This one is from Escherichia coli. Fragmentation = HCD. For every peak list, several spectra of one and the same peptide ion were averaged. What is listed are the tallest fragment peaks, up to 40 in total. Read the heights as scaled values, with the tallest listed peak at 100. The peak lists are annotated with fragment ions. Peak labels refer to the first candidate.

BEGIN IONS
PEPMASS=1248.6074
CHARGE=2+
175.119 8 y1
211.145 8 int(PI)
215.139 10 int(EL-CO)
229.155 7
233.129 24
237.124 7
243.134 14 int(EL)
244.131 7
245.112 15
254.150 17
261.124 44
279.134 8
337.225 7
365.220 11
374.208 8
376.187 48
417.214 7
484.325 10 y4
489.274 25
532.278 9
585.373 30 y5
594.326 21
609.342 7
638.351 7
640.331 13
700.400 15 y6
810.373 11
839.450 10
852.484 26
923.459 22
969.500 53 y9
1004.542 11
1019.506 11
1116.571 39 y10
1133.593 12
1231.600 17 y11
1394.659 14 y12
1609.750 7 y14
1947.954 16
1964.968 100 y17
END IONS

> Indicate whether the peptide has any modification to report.
Yes, the peptide bears oxidation on M1.

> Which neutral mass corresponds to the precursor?
First m/z − 1.00728, then × 2: 2495.200 Da.

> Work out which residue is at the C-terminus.
Arginine, i.e. R.

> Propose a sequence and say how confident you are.
M[Oxidation]EVRELLSQYDFPGDDTPIVR
Posterior probability: 0.99
Lower-ranked matches: none close